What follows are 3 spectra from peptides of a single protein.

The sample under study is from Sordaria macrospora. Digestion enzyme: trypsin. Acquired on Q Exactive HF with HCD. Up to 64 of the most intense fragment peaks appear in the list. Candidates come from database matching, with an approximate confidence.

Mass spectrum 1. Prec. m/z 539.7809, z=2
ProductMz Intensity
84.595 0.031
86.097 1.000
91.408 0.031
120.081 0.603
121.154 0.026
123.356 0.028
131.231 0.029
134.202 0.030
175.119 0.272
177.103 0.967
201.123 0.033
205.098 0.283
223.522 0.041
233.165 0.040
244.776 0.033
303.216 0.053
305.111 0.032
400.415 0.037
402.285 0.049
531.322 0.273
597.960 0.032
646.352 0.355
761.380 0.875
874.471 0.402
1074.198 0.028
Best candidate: GFIDDEVKR
P(correct): 0.99
What each peak is: imm(L/I) (86.097) | a2 (177.103) | y6 (761.380) | imm(F) (120.081) | y7 (874.471) | y5 (646.352) | b2 (205.098) | y4 (531.322) | y1 (175.119) | y2 (303.216) | y3 (402.285)

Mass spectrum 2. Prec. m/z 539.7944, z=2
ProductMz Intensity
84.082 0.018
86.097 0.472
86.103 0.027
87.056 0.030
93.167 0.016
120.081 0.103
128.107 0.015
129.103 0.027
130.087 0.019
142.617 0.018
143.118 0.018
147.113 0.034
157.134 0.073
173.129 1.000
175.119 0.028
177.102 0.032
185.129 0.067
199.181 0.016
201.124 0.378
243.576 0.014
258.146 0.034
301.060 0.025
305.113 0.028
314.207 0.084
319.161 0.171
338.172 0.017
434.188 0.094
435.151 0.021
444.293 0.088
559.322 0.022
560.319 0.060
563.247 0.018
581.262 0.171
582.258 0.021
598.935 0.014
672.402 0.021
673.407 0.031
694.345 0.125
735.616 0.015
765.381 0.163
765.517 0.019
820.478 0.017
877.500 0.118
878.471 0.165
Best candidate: SLLAIFDGDK
P(correct): 0.99
What each peak is: a2 (173.129) | imm(L/I) (86.097) | b2 (201.124) | y5 (581.262) | y3 (319.161) | y8 (878.471) | y7 (765.381) | y6 (694.345) | imm(F) (120.081) | y4 (434.188) | b3 (314.207) | int. LA-CO (157.134) | int. LA (185.129) | y1 (147.113) | y1-H2O (129.103) | int. FDGD (435.151) | y1-NH3 (130.087) | y5-H2O (563.247) | imm(K-NH3) (84.082)
Probably co-isolated: SLGFLDVGLR (2+), giving y1 (175.119) | b3 (258.146) | y4 (444.293) | y5 (559.322) | y6 (672.402)

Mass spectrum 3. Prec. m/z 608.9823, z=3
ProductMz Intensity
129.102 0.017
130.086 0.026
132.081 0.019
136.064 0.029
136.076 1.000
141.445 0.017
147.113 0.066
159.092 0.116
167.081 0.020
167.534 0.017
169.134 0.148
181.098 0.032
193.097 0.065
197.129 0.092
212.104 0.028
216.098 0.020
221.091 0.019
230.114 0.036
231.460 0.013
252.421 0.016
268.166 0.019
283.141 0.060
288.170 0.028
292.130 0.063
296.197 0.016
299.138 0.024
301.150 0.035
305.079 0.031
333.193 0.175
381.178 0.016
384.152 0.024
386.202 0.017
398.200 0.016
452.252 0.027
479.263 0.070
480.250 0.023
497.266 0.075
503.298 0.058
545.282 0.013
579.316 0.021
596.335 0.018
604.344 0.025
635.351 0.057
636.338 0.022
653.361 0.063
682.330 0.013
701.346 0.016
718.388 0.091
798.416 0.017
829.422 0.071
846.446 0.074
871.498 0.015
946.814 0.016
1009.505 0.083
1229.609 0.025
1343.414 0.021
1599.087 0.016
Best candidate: QTAPVVGYYQNTGIWK
P(correct): 0.99
What each peak is: imm(Y) (136.076) | y2 (333.193) | int. PV-CO (169.134) | imm(W) (159.092) | int. PV (197.129) | y6 (718.388) | y8 (1009.505) | b5 (497.266) | y7 (846.446) | y7-NH3 (829.422) | b5-H2O (479.263) | y1 (147.113) | int. GY-CO (193.097) | int. YQ (292.130) | b7 (653.361) | b3-H2O (283.141) | y4 (503.298) | b7-H2O (635.351) | b2 (230.114) | b3 (301.150) | b2-H2O (212.104) | y1-NH3 (130.086) | y10 (1229.609) | y5 (604.344) | int. GYY (384.152) | b5-NH3 (480.250) | b7-NH3 (636.338) | b6-NH3 (579.316) | int. NT (216.098) | int. GY (221.091) | int. APV (268.166) | b6 (596.335) | y1-H2O (129.102) | y14²⁺ (798.416) | int. NTGI (386.202) | b4 (398.200) | b4-NH3 (381.178) | int. PVV (296.197)

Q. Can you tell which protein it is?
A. Adenylate kinase (ADK1, A0A8S9A1C4).

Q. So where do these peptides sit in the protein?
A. GFIDDEVKR (2-10), QTAPVVGYYQNTGIWK (219-234), SLLAIFDGDK (248-257).

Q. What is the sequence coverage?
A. They cover 35 of 278 residues (13%).